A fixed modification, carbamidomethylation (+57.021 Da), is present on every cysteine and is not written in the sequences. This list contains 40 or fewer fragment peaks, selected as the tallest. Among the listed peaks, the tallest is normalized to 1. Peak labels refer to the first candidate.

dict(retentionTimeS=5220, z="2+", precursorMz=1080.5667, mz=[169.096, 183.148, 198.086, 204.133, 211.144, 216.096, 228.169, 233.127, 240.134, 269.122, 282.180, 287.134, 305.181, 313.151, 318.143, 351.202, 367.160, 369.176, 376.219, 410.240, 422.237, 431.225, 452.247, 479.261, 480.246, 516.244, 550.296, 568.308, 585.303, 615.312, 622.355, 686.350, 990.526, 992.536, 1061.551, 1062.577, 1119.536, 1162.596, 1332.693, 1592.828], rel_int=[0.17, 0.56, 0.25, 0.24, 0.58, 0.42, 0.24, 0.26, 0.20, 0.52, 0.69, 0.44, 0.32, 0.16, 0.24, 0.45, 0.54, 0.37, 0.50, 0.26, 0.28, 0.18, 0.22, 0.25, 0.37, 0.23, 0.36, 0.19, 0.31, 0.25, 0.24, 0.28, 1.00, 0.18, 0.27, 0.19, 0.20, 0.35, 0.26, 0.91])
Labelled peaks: 169.10 internal AP, 183.15 internal PL-28, 198.09 b2-18, 204.13 y2, 211.14 internal PL, 216.10 b2, 240.13 internal APA, 269.12 b3-18, 282.18 internal APL, 287.13 b3, 305.18 y3, 318.14 internal PYG, 367.16 b4-17, 369.18 internal PAAE, 376.22 y4, 431.23 internal PYGL, 479.26 b5-18, 480.25 b5-17, 516.24 internal PAAEF, 550.30 b6-18, 568.31 b6, 615.31 internal PAAEFV, 622.36 y6, 990.53 y10, 1061.55 y11, 1162.60 y12, 1332.69 y14, 1592.83 y16
Call: QSAPLAPYGLTAPAAEFVATGK
Match probability: 99%
Formula: C99H154N24O30
Precursor error: -3.4 ppm
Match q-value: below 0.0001
Protein match: DUF4340 domain-containing protein (NITMOv2_1172, A0A0K2G9H5)
Organism: Nitrospira moscoviensis
Observed mass: 2159.119 Da
Residues whose order the peaks leave open: Q1-S2, P4-A6, P7-Y8, G9-L10, P13-E16, F17-V18, G21-K22

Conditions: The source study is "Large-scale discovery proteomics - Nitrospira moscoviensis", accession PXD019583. The sample was taken from Nitrospira moscoviensis. Sample details: run type: fraction series; strain: M-1; genome: NZ_CP011801.1; material: cells; medium: NOB mineral salts medium with nitrite; setting: membrane bioreactor, steady state; extract: soluble protein fraction, high pH reversed-phase fractionated; fraction: high pH fraction 6. The enzyme used for digestion was trypsin. Data acquired on Q Exactive.